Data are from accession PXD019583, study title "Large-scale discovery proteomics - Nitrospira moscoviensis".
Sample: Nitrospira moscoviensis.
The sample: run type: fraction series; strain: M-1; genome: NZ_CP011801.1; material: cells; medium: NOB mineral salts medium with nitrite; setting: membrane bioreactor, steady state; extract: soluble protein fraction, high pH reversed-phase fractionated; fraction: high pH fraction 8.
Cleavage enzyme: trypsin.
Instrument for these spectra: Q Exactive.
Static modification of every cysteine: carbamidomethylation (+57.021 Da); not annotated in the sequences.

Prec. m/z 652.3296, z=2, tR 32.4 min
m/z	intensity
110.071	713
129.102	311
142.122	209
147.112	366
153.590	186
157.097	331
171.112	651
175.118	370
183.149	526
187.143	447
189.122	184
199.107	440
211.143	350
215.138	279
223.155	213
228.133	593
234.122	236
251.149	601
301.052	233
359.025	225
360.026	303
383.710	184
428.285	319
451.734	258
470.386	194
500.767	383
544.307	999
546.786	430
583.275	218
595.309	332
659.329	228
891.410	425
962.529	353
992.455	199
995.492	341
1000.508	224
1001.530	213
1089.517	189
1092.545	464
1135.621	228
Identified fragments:
m/z 147.112: y1
m/z 544.307: y5
m/z 659.329: y6
m/z 891.410: y8
m/z 992.455: y9
m/z 1089.517: y10
m/z 215.138: b2
m/z 129.102: y1-H2O
m/z 187.143: a2
Proposed peptide: ITPTTMDPTQAK [secure]
PTMs: none; Chemical formula: C55H94N14O20S; Error: -3.3 ppm; Bonds covered: 6 of 11; Order not shown by the fragments: I1-T2, T5-M6, P8-A11